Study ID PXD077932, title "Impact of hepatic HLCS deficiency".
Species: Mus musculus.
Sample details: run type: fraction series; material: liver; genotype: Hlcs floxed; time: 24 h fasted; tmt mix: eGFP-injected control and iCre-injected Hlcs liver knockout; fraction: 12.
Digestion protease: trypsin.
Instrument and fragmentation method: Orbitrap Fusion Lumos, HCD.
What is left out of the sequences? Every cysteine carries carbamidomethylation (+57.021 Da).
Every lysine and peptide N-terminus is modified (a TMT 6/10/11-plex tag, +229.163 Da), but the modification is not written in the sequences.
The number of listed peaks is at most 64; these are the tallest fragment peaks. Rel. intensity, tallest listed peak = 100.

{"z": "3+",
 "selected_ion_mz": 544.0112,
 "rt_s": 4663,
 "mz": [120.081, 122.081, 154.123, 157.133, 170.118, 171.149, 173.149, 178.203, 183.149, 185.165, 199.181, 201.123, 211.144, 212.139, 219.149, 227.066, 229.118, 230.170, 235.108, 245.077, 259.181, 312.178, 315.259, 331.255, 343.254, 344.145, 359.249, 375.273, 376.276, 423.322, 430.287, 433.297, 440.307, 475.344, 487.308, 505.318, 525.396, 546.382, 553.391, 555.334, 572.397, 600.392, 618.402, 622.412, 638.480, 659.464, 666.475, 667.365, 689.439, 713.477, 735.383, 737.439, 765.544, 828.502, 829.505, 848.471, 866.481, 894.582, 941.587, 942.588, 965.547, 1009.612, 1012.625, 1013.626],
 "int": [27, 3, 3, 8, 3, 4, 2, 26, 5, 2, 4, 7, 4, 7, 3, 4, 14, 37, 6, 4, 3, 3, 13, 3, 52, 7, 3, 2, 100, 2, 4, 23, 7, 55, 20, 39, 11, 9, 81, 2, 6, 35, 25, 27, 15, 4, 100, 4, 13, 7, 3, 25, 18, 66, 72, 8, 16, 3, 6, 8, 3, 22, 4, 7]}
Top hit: LSGLLDLALEK (fairly confident) or VTGLLDLALEK (doubtful)
Modified residues: only the fixed ones
Intensity explained: 39%
Cleavages seen: 10 of 10
Organism: Mus musculus
Observed mass: 1629.012 Da
Assignments under the best match:
376.276 → y1
828.502 → b6
343.254 → b1
505.318 → y2
230.170 → tag ion
600.392 → b4
618.402 → y3
487.308 → b3
689.439 → y4
315.259 → a1
713.477 → b5
941.587 → b7
572.397 → a4
1012.625 → b8
430.287 → b2
359.249 → y1-NH3